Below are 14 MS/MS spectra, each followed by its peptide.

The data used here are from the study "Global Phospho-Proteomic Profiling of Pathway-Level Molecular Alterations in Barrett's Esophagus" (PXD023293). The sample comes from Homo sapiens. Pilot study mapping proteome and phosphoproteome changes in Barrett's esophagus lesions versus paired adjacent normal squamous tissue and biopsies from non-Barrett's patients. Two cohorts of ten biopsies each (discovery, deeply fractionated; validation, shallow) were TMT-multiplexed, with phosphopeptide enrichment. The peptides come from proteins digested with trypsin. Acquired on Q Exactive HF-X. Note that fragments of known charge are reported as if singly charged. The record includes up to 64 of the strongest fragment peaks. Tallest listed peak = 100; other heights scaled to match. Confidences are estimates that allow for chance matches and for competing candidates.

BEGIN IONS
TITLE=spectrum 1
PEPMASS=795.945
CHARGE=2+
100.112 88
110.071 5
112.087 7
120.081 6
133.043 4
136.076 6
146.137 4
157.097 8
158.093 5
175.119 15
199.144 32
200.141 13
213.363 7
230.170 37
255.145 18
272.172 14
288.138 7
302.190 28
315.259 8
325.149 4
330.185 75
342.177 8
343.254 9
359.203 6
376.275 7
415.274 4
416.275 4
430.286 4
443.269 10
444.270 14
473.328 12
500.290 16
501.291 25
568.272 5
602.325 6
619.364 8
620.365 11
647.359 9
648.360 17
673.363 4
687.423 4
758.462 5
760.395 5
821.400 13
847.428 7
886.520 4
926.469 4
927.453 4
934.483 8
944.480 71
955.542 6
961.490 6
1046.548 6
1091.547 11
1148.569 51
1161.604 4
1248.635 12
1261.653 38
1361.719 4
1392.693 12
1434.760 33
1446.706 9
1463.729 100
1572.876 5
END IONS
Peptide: (+229.16)-LSSLGAQC(+57.02)VIASR
Estimated confidence: fairly confident
Modifications: a TMT 6/10/11-plex tag on the N-terminus and carbamidomethylation on C8
Precursor neutral mass: 1589.875 Da
Fragment ions:
112.087: immonium R-NH3
133.043: immonium C(cam)
158.093: y1-NH3
175.119: y1
230.170: cleaved tag
315.259: a1
343.254: b1
430.286: b2
687.423: b5
758.462: b6
886.520: b7
961.490: y9
1046.548: b8
1161.604: y11
1248.635: y12

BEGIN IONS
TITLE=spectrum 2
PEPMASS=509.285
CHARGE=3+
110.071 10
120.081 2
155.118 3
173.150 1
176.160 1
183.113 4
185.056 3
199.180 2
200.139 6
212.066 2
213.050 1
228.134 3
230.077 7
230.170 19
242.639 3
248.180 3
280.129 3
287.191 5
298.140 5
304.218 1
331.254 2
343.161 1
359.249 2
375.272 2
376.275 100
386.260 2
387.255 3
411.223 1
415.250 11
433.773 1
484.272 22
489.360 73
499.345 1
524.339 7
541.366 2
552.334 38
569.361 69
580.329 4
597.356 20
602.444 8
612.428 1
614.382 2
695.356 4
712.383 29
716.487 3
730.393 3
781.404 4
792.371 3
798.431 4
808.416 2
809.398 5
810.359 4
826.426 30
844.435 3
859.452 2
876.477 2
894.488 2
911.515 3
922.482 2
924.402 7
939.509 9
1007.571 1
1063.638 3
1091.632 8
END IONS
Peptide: (+229.16)-GQS(+79.97)LDNLIK(+229.16)
Estimated confidence: confident
Modifications: a TMT 6/10/11-plex tag on the N-terminus, phosphorylation on S3 and a TMT 6/10/11-plex tag on K9
Precursor neutral mass: 1524.833 Da
Fragment ions:
200.139: int NL-CO
228.134: int NL
230.077: int DN
230.170: cleaved tag
287.191: b1
343.161: int LDN
359.249: y1-NH3
376.275: y1
387.255: a2
415.250: b2
484.272: b3-H3PO4
489.360: y2
597.356: b4-H3PO4
602.444: y3
712.383: b5-H3PO4
716.487: y4
810.359: b5
826.426: b6-H3PO4
924.402: b6
939.509: b7-H3PO4

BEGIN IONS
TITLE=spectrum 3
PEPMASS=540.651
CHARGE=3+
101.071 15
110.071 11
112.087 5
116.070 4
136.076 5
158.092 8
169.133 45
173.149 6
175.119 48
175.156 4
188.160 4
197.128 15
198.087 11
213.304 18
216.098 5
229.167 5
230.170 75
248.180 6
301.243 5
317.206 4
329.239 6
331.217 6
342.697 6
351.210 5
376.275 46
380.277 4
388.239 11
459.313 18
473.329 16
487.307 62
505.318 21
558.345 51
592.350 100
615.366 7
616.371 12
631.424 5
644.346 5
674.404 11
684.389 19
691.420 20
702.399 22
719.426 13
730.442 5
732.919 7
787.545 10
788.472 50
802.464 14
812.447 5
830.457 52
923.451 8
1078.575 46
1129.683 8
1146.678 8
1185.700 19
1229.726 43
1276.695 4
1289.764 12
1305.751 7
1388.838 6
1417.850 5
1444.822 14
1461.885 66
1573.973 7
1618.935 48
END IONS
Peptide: (+229.16)-TGVAGSQPVSEK(+229.16) via the M+2 peak
Estimated confidence: fairly confident
Modifications: a TMT 6/10/11-plex tag on the N-terminus and a TMT 6/10/11-plex tag on K12
Precursor neutral mass: 1618.931 Da (M+2 peak)
Fragment ions:
101.071: immonium Q
169.133: int PV-CO
197.128: int PV
198.087: int SQ-H2O
216.098: int SQ
230.170: cleaved tag
331.217: b1
376.275: y1
388.239: b2
459.313: a3
487.307: b3
505.318: y2
558.345: b4
592.350: y3
615.366: b5
616.371: b5 13C
674.404: a6
684.389: b6-H2O
691.420: y4
702.399: b6
788.472: y5
802.464: a7
812.447: b7-H2O
830.457: b7

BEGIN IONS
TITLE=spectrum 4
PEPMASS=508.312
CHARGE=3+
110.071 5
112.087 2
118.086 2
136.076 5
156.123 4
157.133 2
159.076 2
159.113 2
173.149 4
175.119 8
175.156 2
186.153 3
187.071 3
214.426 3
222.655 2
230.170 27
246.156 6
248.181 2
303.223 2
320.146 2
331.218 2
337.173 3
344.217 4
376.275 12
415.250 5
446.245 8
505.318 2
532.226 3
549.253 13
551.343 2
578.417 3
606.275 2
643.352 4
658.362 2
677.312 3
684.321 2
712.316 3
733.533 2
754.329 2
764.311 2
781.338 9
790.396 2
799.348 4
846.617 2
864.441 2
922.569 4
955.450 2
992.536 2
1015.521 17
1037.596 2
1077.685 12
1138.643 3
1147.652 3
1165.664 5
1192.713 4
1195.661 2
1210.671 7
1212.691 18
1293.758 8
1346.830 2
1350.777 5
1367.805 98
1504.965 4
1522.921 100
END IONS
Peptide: (+229.16)-TDC(+57.02)AIK(+229.16)K(+229.16)
Estimated confidence: fairly confident
Modifications: a TMT 6/10/11-plex tag on the N-terminus, carbamidomethylation on C3, a TMT 6/10/11-plex tag on K6 and a TMT 6/10/11-plex tag on K7
Precursor neutral mass: 1521.914 Da
Fragment ions:
230.170: cleaved tag
303.223: a1
331.218: b1
376.275: y1
446.245: b2
606.275: b3
677.312: b4
733.533: y2
790.396: b5
846.617: y3
1077.685: y5
1147.652: b6
1192.713: y6
1522.921: precursor

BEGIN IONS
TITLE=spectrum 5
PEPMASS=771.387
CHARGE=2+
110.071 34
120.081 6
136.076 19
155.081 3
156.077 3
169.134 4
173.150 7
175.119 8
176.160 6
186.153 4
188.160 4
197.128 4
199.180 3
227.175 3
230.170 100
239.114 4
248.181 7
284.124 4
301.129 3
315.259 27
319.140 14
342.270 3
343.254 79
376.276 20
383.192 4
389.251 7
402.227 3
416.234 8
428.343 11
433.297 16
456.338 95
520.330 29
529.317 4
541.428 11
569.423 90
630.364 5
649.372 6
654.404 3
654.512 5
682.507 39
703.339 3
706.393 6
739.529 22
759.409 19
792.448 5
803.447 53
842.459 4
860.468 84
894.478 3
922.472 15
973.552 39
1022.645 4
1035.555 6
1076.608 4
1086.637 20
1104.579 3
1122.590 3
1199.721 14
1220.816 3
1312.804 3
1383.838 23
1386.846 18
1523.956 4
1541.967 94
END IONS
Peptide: (+229.16)-ADLTEYLSTHY
Estimated confidence: fairly confident
Modifications: a TMT 6/10/11-plex tag on the N-terminus
Precursor neutral mass: 1540.759 Da
Fragment ions:
110.071: immonium H
136.076: immonium Y
230.170: cleaved tag
301.129: y2-H2O
319.140: y2
416.234: b2
529.317: b3
630.364: b4
759.409: b5
894.478: a6
922.472: b6
1035.555: b7
1104.579: b8-H2O
1122.590: b8

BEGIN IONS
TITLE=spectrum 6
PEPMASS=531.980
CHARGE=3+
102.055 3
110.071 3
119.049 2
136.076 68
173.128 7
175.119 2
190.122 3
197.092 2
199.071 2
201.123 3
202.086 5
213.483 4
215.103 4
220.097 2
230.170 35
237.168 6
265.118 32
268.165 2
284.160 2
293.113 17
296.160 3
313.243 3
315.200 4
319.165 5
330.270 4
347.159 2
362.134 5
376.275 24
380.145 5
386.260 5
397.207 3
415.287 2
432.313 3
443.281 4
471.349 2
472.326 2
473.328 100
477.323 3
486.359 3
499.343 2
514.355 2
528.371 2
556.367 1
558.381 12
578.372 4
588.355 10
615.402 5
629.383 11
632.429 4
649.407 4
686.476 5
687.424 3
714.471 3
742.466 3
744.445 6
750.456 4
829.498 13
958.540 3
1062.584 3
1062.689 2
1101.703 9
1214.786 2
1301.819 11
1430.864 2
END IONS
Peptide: YESLK(+229.16)GVDPK(+229.16)
Estimated confidence: confident
Modifications: a TMT 6/10/11-plex tag on K5 and a TMT 6/10/11-plex tag on K10
Precursor neutral mass: 1592.918 Da
Fragment ions:
102.055: immonium E
136.076: immonium Y
173.128: int SL-CO
201.123: int SL
215.103: int VD
230.170: cleaved tag
237.168: y2^2
265.118: a2
293.113: b2
362.134: b3-H2O
376.275: y1
380.145: b3
415.287: int K(+229.16)G
471.349: int LK(+229.16)
473.328: y2
514.355: int K(+229.16)GV
528.371: int LK(+229.16)G
558.381: int SLK(+229.16)
588.355: y3
615.402: int SLK(+229.16)G
629.383: int K(+229.16)GVD
687.424: y4
744.445: y5
1101.703: y6
1214.786: y7
1301.819: y8
1430.864: y9

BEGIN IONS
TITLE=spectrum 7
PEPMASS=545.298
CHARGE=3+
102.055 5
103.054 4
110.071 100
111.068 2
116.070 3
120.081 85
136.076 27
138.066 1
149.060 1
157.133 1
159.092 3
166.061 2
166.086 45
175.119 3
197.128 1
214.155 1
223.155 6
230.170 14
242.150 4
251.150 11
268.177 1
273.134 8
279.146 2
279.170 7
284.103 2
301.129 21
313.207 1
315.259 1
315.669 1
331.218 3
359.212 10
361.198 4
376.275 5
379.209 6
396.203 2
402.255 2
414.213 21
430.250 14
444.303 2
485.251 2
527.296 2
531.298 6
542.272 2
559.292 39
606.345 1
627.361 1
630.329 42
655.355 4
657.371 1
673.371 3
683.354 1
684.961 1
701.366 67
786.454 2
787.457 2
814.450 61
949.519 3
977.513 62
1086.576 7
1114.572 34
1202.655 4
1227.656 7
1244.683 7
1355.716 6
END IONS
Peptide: (+229.16)-EAEAAIYHLQLF
Estimated confidence: confident
Modifications: a TMT 6/10/11-plex tag on the N-terminus
Precursor neutral mass: 1632.872 Da
Fragment ions:
102.055: immonium E
110.071: immonium H
120.081: immonium F
136.076: immonium Y
166.086: y1
214.155: int LQ-CO
223.155: int HL-CO
230.170: cleaved tag
242.150: int LQ
251.150: int HL
273.134: int YH-CO
279.170: y2
301.129: int YH
331.218: a1
359.212: b1
379.209: int HLQ
402.255: a2
414.213: int IYH
430.250: b2
485.251: int AIYH
527.296: int IYHL
531.298: a3
542.272: int YHLQ
559.292: b3
630.329: b4
657.371: y5
673.371: a5
683.354: b5-H2O
701.366: b5
786.454: a6
814.450: b6
949.519: a7
977.513: b7
1086.576: a8
1114.572: b8
1227.656: b9
1355.716: b10

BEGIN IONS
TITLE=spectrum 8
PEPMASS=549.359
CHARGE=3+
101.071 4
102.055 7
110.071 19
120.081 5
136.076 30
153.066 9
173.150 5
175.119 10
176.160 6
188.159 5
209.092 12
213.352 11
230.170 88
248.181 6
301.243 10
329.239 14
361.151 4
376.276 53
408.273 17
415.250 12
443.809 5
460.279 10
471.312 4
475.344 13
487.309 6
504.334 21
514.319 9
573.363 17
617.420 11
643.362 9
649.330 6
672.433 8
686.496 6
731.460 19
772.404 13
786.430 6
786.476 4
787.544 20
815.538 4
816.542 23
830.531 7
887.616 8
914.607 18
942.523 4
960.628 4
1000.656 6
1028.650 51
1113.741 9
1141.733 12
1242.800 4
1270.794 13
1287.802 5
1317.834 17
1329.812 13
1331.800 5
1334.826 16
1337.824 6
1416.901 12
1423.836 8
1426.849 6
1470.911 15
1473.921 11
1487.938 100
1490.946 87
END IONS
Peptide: (+229.16)-VK(+229.16)EVNLQK(+229.16) via the M+1 peak
Estimated confidence: confident
Modifications: a TMT 6/10/11-plex tag on the N-terminus, a TMT 6/10/11-plex tag on K2 and a TMT 6/10/11-plex tag on K8
Precursor neutral mass: 1645.055 Da (M+1 peak)
Fragment ions:
101.071: immonium Q
102.055: immonium E
230.170: cleaved tag
301.243: a1
329.239: b1
376.276: y1
408.273: b3^2
487.309: y2-NH3
504.334: y2
617.420: y3
686.496: b2
731.460: y4
787.544: a3
815.538: b3
816.542: b3 13C
830.531: y5
914.607: b4
1000.656: a5
1028.650: b5
1113.741: a6
1141.733: b6

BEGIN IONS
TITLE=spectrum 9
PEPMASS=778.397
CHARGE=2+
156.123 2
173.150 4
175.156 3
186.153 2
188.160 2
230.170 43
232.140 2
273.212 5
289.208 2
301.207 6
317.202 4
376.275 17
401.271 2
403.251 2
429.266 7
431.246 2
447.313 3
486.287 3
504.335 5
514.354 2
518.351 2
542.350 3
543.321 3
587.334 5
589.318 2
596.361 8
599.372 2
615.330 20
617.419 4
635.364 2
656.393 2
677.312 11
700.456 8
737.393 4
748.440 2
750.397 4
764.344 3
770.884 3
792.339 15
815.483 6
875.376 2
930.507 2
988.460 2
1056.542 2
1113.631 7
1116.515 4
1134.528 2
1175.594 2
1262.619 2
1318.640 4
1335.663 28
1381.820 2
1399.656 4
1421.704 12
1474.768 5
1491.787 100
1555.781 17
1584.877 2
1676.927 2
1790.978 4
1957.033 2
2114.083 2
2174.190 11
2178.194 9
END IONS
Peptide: (+229.16)-SNMDDM(+15.99)LQK(+229.16)
Estimated confidence: fairly confident
Modifications: a TMT 6/10/11-plex tag on the N-terminus, oxidation on M6 and a TMT 6/10/11-plex tag on K9
Precursor neutral mass: 1554.779 Da
Fragment ions:
230.170: cleaved tag
289.208: a1
317.202: b1
376.275: y1
403.251: a2
431.246: b2
504.335: y2
617.419: y3
677.312: b4
700.456: y4-CH4SO
764.344: a5
792.339: b5
815.483: y5-CH4SO
875.376: b6-CH4SO
930.507: y6-CH4SO
988.460: b7-CH4SO
1116.515: b8-CH4SO
1175.594: y8-CH4SO
1555.781: precursor

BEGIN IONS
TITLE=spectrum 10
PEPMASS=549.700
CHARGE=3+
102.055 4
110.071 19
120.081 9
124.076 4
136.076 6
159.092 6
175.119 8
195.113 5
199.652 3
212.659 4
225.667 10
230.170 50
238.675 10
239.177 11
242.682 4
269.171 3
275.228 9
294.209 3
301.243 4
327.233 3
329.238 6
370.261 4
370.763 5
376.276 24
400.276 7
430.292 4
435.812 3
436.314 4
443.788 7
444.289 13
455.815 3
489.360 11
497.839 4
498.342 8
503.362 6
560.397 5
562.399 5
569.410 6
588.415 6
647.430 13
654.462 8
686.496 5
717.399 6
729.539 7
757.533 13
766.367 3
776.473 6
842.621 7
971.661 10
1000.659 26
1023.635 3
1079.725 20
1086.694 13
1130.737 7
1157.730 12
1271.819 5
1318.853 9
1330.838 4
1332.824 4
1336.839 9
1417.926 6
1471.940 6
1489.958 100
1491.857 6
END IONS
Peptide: (+229.16)-VK(+229.16)ALESALK(+229.16) via the M+1 peak
Estimated confidence: confident
Modifications: a TMT 6/10/11-plex tag on the N-terminus, a TMT 6/10/11-plex tag on K2 and a TMT 6/10/11-plex tag on K9
Precursor neutral mass: 1646.078 Da (M+1 peak)
Fragment ions:
102.055: immonium E
230.170: cleaved tag
301.243: a1
329.238: b1
370.261: b3-H2O^2
370.763: b3-H2O^2 13C
376.276: y1
435.812: b4^2
436.314: b4^2 13C
489.360: y2
560.397: y3
647.430: y4
686.496: b2
729.539: a3
757.533: b3
776.473: y5
1086.694: b6
1157.730: b7

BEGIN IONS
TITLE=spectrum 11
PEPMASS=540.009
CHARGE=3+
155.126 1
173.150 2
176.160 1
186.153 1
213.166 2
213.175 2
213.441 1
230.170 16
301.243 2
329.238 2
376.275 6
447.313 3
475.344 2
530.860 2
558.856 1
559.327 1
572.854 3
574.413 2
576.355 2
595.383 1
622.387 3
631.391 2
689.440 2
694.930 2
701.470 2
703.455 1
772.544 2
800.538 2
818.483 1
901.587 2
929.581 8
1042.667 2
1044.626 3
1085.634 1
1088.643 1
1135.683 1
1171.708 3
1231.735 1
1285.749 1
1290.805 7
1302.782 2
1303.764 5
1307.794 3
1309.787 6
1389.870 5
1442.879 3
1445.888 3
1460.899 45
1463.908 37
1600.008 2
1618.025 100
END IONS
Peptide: (+229.16)-NK(+229.16)VELEAK(+229.16)
Estimated confidence: fairly confident
Modifications: a TMT 6/10/11-plex tag on the N-terminus, a TMT 6/10/11-plex tag on K2 and a TMT 6/10/11-plex tag on K8
Precursor neutral mass: 1617.005 Da
Fragment ions:
230.170: cleaved tag
376.275: y1
447.313: y2
559.327: y3-NH3
576.355: y3
689.440: y4
701.470: b2
772.544: a3
800.538: b3
818.483: y5
901.587: a4
929.581: b4
1042.667: b5
1171.708: b6

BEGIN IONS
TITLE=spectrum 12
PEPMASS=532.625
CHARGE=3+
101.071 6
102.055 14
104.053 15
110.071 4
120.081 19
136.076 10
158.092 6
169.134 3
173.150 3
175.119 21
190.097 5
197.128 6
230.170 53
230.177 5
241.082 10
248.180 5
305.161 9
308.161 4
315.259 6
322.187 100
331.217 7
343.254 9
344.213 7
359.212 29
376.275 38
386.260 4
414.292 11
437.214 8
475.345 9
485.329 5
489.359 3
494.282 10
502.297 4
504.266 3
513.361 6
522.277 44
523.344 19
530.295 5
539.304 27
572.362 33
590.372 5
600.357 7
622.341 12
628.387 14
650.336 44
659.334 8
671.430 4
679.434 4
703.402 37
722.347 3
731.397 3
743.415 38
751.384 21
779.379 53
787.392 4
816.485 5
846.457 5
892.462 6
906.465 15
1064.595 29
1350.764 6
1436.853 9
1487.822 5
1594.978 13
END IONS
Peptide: (+229.16)-NWEQEGVFK(+229.16) via the M+1 peak
Estimated confidence: fairly confident
Modifications: a TMT 6/10/11-plex tag on the N-terminus and a TMT 6/10/11-plex tag on K9
Precursor neutral mass: 1594.853 Da (M+1 peak)
Fragment ions:
101.071: immonium Q
102.055: immonium E
120.081: immonium F
230.170: cleaved tag
344.213: b1
376.275: y1
502.297: a2
523.344: y2
530.295: b2
659.334: b3
679.434: y4
787.392: b4

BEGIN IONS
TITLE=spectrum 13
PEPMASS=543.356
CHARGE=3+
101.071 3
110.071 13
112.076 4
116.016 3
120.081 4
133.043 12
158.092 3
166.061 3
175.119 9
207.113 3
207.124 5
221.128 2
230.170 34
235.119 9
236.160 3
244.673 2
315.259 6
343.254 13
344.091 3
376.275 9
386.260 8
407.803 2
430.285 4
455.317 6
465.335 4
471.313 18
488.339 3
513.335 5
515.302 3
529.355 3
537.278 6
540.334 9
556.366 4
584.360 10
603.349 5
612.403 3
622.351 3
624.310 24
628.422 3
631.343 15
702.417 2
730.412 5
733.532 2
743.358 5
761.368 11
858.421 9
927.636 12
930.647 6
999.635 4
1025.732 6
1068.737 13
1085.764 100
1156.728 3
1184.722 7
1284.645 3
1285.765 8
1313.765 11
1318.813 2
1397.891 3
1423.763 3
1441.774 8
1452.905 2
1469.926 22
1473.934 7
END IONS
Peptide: (+229.16)-LSVVHEK(+229.16)K(+229.16) via the M+1 peak
Estimated confidence: fairly confident
Modifications: a TMT 6/10/11-plex tag on the N-terminus, a TMT 6/10/11-plex tag on K7 and a TMT 6/10/11-plex tag on K8
Precursor neutral mass: 1627.046 Da (M+1 peak)
Fragment ions:
110.071: immonium H
230.170: cleaved tag
315.259: a1
343.254: b1
376.275: y1
430.285: b2
529.355: b3
628.422: b4
733.532: y2
999.635: y4

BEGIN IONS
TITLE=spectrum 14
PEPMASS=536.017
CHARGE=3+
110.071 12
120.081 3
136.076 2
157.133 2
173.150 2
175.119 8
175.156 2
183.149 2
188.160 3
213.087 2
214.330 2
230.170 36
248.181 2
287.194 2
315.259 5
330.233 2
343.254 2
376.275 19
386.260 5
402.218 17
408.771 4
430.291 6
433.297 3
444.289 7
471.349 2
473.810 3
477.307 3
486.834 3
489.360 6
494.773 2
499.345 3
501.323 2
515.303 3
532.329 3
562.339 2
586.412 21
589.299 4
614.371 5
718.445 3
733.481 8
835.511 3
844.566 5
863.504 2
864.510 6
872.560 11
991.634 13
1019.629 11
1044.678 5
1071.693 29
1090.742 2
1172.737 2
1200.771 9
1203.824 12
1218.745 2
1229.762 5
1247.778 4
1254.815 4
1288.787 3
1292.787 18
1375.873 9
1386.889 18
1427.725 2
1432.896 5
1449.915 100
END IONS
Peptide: (+229.16)-GDLK(+229.16)FPLK(+229.16) via the M+1 peak
Estimated confidence: confident
Modifications: a TMT 6/10/11-plex tag on the N-terminus, a TMT 6/10/11-plex tag on K4 and a TMT 6/10/11-plex tag on K8
Precursor neutral mass: 1605.029 Da (M+1 peak)
Fragment ions:
120.081: immonium F
230.170: cleaved tag
287.194: b1
376.275: y1
402.218: b2
471.349: y2-H2O
489.360: y2
515.303: b3
586.412: y3
733.481: y4
844.566: a4
872.560: b4
991.634: a5
1019.629: b5
1090.742: y5
1203.824: y6
1229.762: b7